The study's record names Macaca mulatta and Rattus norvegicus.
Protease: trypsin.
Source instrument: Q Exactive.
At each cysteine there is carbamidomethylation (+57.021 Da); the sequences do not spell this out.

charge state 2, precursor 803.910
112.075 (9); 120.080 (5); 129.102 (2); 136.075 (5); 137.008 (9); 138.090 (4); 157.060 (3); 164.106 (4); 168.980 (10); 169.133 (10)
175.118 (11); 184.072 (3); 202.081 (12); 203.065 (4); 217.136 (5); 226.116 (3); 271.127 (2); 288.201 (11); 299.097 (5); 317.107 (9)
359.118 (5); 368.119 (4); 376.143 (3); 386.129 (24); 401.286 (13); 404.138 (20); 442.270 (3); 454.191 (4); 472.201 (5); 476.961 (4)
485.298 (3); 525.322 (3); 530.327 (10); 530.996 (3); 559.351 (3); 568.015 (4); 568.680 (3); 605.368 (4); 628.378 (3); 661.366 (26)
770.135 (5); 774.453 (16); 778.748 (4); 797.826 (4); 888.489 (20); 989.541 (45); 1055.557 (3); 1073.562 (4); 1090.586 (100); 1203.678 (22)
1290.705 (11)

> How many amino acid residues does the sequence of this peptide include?
The peptide has 14 residues.

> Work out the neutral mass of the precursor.
The calculation (m/z − 1.00728) × 2 returns 1605.805 Da.

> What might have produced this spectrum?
{"DSNSLTTNIMEILR": "99%"}

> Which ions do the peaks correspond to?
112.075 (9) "unknown"; 120.080 (5) "unknown"; 129.102 (2) "unknown"; 136.075 (5) "unknown"; 137.008 (9) "unknown"; 138.090 (4) "unknown"; 157.060 (3) "unknown"; 164.106 (4) "unknown"; 168.980 (10) "unknown"; 169.133 (10) "unknown"
175.118 (11) "y_1"; 184.072 (3) "SN-H2O internal"; 202.081 (12) "SN internal"; 203.065 (4) "b_2"; 217.136 (5) "unknown"; 226.116 (3) "unknown"; 271.127 (2) "unknown"; 288.201 (11) "y_2"; 299.097 (5) "b_3-H2O"; 317.107 (9) "b_3"
359.118 (5) "unknown"; 368.119 (4) "unknown"; 376.143 (3) "a_4"; 386.129 (24) "b_4-H2O"; 401.286 (13) "y_3"; 404.138 (20) "b_4"; 442.270 (3) "unknown"; 454.191 (4) "unknown"; 472.201 (5) "unknown"; 476.961 (4) "unknown"
485.298 (3) "unknown"; 525.322 (3) "unknown"; 530.327 (10) "y_4"; 530.996 (3) "unknown"; 559.351 (3) "unknown"; 568.015 (4) "unknown"; 568.680 (3) "unknown"; 605.368 (4) "unknown"; 628.378 (3) "unknown"; 661.366 (26) "y_5"
770.135 (5) "unknown"; 774.453 (16) "y_6"; 778.748 (4) "unknown"; 797.826 (4) "unknown"; 888.489 (20) "y_7"; 989.541 (45) "y_8"; 1055.557 (3) "unknown"; 1073.562 (4) "y_9-NH3"; 1090.586 (100) "y_9"; 1203.678 (22) "y_10"
1290.705 (11) "y_11"

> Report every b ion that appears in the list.
b2, b3 and b4.

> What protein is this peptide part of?
Fibrinogen alpha chain (EGK_16176, G7MS63, Macaca mulatta), residues 59 to 72 (not unique: other genes encoding it, 1).

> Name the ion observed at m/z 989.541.
That's y_8 at m/z 989.541, in other words the last 8 residues (TNIMEILR), charge 1+.